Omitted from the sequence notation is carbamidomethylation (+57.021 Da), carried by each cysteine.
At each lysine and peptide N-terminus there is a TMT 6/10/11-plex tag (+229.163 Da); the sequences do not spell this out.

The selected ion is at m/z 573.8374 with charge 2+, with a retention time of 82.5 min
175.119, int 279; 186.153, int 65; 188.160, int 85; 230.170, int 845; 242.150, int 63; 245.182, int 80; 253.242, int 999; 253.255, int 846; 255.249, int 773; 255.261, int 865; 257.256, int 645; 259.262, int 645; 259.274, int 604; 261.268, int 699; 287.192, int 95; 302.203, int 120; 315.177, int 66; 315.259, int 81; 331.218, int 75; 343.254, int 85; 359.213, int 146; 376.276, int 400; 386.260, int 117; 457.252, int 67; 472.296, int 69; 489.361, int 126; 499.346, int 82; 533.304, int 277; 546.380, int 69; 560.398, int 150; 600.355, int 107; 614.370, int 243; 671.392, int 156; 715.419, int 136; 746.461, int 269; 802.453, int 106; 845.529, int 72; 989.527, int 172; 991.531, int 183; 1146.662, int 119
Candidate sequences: {"GVLDTSVAR": "very likely"}
Calculated mass: 1145.6607 Da
Matched intensity: 21%
Cleavages seen: 7 of 8
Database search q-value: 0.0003
Precursor neutral mass: 1145.660 Da
Order not fixed by the main ion series: V7-A8
Ion assignments: 230.170 whole tag, 175.119 y1, 533.304 y5, 614.370 b4, 715.419 b5, 1146.662 precursor, 386.260 b2, 802.453 b6, 287.192 b1, 499.346 b3

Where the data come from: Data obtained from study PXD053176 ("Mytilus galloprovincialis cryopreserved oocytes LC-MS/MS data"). The biological source of the sample is Mytilus galloprovincialis. Sample details: material: oocytes; multiplexed conditions: seawater control, DMSO 1.5 M, ethylene glycol 1.5 M, each cryoprotectant with flash freezing or monitored slow freezing; fraction: 4. The proteins were cleaved with trypsin. MS used: LTQ Orbitrap Elite.